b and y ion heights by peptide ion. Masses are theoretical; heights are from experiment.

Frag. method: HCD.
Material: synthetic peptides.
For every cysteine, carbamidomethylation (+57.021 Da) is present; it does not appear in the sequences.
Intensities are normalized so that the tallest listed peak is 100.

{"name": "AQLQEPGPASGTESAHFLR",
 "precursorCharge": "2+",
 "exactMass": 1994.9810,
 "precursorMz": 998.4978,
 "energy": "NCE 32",
 "peak_list": [[175.119,6,"y1"],[200.103,35,"b2"],[288.203,2,"y2"],[313.187,15,"b3"],[435.271,6,"y3"],[441.246,6,"b4"],[552.775,1,"y10²⁺"],[570.288,9,"b5"],[572.330,6,"y4"],[636.820,10,"y12²⁺"],[643.367,3,"y5"],[665.331,6,"y13²⁺"],[713.857,44,"y14²⁺"],[730.399,7,"y6"],[778.379,2,"y15²⁺"],[859.442,3,"y7"],[898.950,2,"y17²⁺"],[960.490,2,"y8"],[1017.511,11,"y9"],[1104.543,13,"y10"],[1175.580,3,"y11"],[1272.633,13,"y12"],[1329.655,9,"y13"],[1426.707,100,"y14"],[1555.750,11,"y15"],[1683.808,3,"y16"]]}

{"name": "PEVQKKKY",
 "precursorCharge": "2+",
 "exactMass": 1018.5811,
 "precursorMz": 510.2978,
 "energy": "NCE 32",
 "peak_list": [[182.081,19,"y1"],[227.103,99,"b2"],[310.176,44,"y2"],[326.171,16,"b3"],[419.761,100,"b7²⁺"],[438.271,21,"y3"],[454.230,22,"b4"],[461.771,19,"y7²⁺"],[566.366,27,"y4"],[582.325,15,"b5"],[694.425,26,"y5"],[710.420,19,"b6"],[793.493,57,"y6"],[922.536,21,"y7"]]}

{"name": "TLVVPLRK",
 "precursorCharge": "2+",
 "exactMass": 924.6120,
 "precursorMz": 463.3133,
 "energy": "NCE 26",
 "peak_list": [[147.113,1,"y1"],[215.139,74,"b2"],[257.179,8,"y4²⁺"],[306.713,3,"y5²⁺"],[314.207,46,"b3"],[356.247,13,"y6²⁺"],[412.789,6,"y7²⁺"],[413.276,7,"b4"],[513.351,93,"y4"],[612.419,60,"y5"],[711.488,100,"y6"]]}

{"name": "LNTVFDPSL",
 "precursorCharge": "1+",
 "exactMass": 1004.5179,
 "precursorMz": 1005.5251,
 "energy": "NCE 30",
 "peak_list": [[132.102,3,"y1"],[219.134,10,"y2"],[316.187,100,"y3"],[329.182,35,"b3"],[428.250,28,"b4"],[431.214,25,"y4"],[575.319,8,"b5"],[578.282,3,"y5"],[690.346,15,"b6"],[892.441,6,"y8"]]}

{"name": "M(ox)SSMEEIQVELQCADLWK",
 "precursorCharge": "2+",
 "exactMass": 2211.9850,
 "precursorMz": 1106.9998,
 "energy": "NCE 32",
 "peak_list": [[147.113,14,"y1"],[333.192,46,"y2"],[453.147,15,"b4"],[632.340,14,"y5"],[711.232,35,"b6"],[792.371,47,"y6"],[920.429,14,"y7"],[1033.514,55,"y8"],[1162.556,100,"y9"],[1261.625,69,"y10"],[1293.570,12,"b11"],[1389.683,60,"y11"],[1502.767,52,"y12"],[1631.810,14,"y13"]]}